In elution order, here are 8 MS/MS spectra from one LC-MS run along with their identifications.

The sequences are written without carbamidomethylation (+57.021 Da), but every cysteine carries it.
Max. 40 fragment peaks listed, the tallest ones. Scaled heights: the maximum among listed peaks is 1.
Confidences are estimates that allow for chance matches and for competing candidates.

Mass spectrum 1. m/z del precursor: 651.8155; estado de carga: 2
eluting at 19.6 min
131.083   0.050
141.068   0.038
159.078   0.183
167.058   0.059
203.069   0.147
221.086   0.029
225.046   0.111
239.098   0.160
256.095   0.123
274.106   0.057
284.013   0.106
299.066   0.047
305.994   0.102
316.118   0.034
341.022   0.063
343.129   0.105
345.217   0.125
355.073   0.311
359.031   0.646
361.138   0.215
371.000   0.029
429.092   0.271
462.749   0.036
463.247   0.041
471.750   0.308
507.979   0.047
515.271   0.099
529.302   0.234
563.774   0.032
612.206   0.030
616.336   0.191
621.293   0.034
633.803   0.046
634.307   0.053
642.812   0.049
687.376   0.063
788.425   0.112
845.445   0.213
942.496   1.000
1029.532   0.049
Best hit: GTDSPGTASPSPTK
P(correct): 99%
Alternatives: -
Explained peaks:
m/z 131.083: a2
m/z 141.068: b2-H2O
m/z 159.078: b2
m/z 203.069: internal-DS
m/z 256.095: b3-H2O
m/z 274.106: b3
m/z 343.129: b4-H2O
m/z 345.217: y3
m/z 361.138: b4
m/z 462.749: y10-H2O 2+
m/z 463.247: y10-NH3 2+
m/z 471.750: y10 2+
m/z 515.271: y11 2+
m/z 529.302: y5
m/z 563.774: y12-H2O 2+
m/z 616.336: y6
m/z 642.812: prec-H2O 2+
m/z 687.376: y7
m/z 788.425: y8
m/z 845.445: y9
m/z 942.496: y10
m/z 1029.532: y11

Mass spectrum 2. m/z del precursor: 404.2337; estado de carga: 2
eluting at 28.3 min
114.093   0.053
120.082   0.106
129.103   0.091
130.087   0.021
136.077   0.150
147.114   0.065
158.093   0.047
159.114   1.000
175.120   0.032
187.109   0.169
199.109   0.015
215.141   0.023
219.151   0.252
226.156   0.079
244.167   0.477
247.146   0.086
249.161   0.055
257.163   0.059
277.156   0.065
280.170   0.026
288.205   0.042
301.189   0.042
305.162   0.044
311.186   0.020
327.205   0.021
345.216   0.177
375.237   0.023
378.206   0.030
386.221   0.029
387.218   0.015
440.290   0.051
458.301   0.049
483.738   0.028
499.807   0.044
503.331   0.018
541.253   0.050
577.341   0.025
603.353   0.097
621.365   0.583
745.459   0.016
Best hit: SVYLTPK
P(correct): 90%
Alternatives: -
Explained peaks:
m/z 129.103: y1-H2O
m/z 130.087: y1-NH3
m/z 136.077: immonium Y
m/z 147.114: y1
m/z 159.114: a2
m/z 187.109: b2
m/z 199.109: internal-TP
m/z 215.141: internal-LT
m/z 226.156: y2-H2O
m/z 244.167: y2
m/z 249.161: internal-YL-CO
m/z 277.156: internal-YL
m/z 311.186: y5 2+
m/z 327.205: y3-H2O
m/z 345.216: y3
m/z 378.206: internal-YLT
m/z 440.290: y4-H2O
m/z 458.301: y4
m/z 603.353: y5-H2O
m/z 621.365: y5

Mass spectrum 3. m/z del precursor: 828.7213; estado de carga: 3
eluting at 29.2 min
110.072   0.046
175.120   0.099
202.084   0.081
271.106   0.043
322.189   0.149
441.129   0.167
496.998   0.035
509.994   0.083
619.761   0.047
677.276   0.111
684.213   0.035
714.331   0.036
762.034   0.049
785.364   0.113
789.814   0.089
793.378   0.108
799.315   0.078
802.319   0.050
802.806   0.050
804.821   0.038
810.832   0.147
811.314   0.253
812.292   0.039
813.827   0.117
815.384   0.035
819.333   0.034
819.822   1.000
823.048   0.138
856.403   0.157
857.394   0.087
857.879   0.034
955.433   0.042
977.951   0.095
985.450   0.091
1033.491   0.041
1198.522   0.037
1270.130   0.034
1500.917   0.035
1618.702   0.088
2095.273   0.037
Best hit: NSSLQLQHHDTTHEAATYGSMR
P(correct): 90%
Alternatives: -
Explained peaks:
m/z 110.072: immonium H
m/z 175.120: y1
m/z 202.084: b2
m/z 271.106: b3-H2O
m/z 714.331: y6
m/z 785.364: y7
m/z 823.048: prec-NH3 3+
m/z 856.403: y8
m/z 977.951: y17 2+
m/z 985.450: y9

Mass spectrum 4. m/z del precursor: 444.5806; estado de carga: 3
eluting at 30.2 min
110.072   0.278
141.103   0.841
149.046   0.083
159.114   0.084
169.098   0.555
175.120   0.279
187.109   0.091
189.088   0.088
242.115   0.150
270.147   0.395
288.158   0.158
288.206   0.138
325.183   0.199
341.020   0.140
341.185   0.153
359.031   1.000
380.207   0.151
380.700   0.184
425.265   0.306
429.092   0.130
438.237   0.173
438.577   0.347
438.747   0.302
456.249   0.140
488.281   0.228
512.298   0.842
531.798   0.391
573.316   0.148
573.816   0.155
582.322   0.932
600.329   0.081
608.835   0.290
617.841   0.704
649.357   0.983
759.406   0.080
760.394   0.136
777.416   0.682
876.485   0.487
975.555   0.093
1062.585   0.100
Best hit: PATSVVQHSHLR
P(correct): 99%
Alternatives: -
Explained peaks:
m/z 110.072: immonium H
m/z 141.103: a2
m/z 159.114: internal-SV-CO
m/z 169.098: b2
m/z 175.120: y1
m/z 187.109: internal-SV
m/z 189.088: internal-TS
m/z 270.147: b3
m/z 288.158: internal-TSV
m/z 288.206: y2
m/z 325.183: y5 2+
m/z 380.207: y6-H2O 2+
m/z 380.700: y6-NH3 2+
m/z 425.265: y3
m/z 438.237: b5-H2O
m/z 438.577: prec-H2O 3+
m/z 438.747: y7 2+
m/z 456.249: b5
m/z 488.281: y8 2+
m/z 512.298: y4
m/z 531.798: y9 2+
m/z 573.316: y10-H2O 2+
m/z 573.816: y10-H2O 2+ isotope
m/z 582.322: y10 2+
m/z 608.835: y11-H2O 2+
m/z 617.841: y11 2+
m/z 649.357: y5
m/z 759.406: y6-H2O
m/z 760.394: y6-NH3
m/z 777.416: y6
m/z 876.485: y7
m/z 975.555: y8
m/z 1062.585: y9

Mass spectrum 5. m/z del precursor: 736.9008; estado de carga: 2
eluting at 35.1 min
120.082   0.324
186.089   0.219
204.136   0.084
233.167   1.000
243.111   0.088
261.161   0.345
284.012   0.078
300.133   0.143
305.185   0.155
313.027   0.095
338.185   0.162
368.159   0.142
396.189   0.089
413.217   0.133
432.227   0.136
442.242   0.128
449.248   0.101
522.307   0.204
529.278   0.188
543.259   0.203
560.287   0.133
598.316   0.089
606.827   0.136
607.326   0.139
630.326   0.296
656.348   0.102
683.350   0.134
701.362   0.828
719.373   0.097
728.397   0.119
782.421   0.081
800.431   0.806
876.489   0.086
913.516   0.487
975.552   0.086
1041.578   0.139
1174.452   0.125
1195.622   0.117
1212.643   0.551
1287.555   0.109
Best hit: FIGNQLVATSHTGK
P(correct): 99%
Alternatives: -
Explained peaks:
m/z 120.082: immonium F
m/z 204.136: y2
m/z 233.167: a2
m/z 243.111: internal-NQ
m/z 261.161: b2
m/z 300.133: internal-GNQ
m/z 305.185: y3
m/z 413.217: internal-IGNQ
m/z 432.227: b4
m/z 442.242: y4
m/z 529.278: y5
m/z 543.259: b5-NH3
m/z 560.287: b5
m/z 598.316: y12-NH3 2+
m/z 606.827: y12 2+
m/z 607.326: y12 2+ isotope
m/z 630.326: y6
m/z 656.348: b6-NH3
m/z 683.350: y7-H2O
m/z 701.362: y7
m/z 782.421: y8-H2O
m/z 800.431: y8
m/z 913.516: y9
m/z 1041.578: y10
m/z 1195.622: y12-NH3
m/z 1212.643: y12

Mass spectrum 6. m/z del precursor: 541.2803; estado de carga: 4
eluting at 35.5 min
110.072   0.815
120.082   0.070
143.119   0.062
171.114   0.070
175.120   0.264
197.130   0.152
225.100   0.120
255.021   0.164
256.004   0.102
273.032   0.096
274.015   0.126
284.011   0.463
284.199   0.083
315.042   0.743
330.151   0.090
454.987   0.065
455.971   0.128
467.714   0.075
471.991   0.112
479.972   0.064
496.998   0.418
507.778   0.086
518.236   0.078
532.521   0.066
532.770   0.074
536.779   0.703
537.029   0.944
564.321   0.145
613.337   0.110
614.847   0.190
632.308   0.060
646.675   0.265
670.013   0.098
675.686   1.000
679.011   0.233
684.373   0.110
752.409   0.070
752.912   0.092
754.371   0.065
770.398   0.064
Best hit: HSYRDFQTINLNRNVER
P(correct): 90%
Alternatives: -
Explained peaks:
m/z 110.072: immonium H
m/z 120.082: immonium F
m/z 175.120: y1
m/z 225.100: b2
m/z 330.151: b5 2+
m/z 467.714: b7 2+
m/z 507.778: y8 2+
m/z 518.236: b8 2+
m/z 536.779: prec-H2O 4+
m/z 537.029: prec-NH3 4+
m/z 564.321: y9 2+
m/z 614.847: y10 2+
m/z 646.675: y15 3+
m/z 675.686: y16 3+
m/z 752.409: y12 2+
m/z 752.912: y12 2+ isotope
m/z 770.398: y6-NH3

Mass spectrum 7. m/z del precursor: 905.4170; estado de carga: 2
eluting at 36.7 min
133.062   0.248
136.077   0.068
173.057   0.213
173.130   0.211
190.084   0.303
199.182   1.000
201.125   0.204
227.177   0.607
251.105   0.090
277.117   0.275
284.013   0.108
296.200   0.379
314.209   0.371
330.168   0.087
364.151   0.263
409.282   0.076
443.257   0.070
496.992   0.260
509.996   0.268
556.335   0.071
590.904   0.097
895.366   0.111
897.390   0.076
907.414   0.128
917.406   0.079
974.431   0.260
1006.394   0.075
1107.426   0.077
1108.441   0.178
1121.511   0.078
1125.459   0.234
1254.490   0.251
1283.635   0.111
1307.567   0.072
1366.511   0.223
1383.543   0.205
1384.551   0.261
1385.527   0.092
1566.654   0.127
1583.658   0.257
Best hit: ILSLEETESHGSYSSGN
P(correct): 99%
Alternatives: -
Explained peaks:
m/z 133.062: y1
m/z 136.077: immonium Y
m/z 173.057: y2-NH3
m/z 173.130: internal-LS-CO
m/z 190.084: y2
m/z 199.182: a2
m/z 201.125: internal-LS
m/z 227.177: b2
m/z 251.105: internal-SY
m/z 277.117: y3
m/z 296.200: b3-H2O
m/z 314.209: b3
m/z 330.168: internal-SLE
m/z 364.151: y4
m/z 409.282: b4-H2O
m/z 443.257: internal-LSLE
m/z 556.335: b5
m/z 895.366: y9
m/z 1006.394: y10-H2O
m/z 1107.426: y11-H2O
m/z 1108.441: y11-NH3
m/z 1125.459: y11
m/z 1254.490: y12
m/z 1283.635: b12
m/z 1366.511: y13-NH3
m/z 1383.543: y13
m/z 1384.551: y13 isotope
m/z 1566.654: y15-NH3
m/z 1583.658: y15

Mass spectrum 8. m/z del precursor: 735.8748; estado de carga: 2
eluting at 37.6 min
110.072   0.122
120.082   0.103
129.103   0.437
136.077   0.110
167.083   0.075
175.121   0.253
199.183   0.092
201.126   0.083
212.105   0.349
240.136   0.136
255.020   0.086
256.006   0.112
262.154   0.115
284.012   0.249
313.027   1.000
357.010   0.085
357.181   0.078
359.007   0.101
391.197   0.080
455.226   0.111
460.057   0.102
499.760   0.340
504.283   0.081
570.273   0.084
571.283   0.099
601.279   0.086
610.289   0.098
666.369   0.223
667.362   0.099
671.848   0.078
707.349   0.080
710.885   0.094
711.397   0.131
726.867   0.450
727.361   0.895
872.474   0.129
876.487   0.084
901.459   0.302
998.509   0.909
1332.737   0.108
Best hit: QSEKPPHYLESR
P(correct): 99%
Alternatives: -
Explained peaks:
m/z 110.072: immonium H
m/z 136.077: immonium Y
m/z 175.121: y1
m/z 262.154: y2
m/z 391.197: y3
m/z 455.226: b4-H2O
m/z 499.760: y8 2+
m/z 504.283: y4
m/z 671.848: y11 2+
m/z 726.867: prec-H2O 2+
m/z 727.361: prec-NH3 2+
m/z 901.459: y7
m/z 998.509: y8

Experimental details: The biological source of the sample is Homo sapiens. The method of fragmentation was HCD.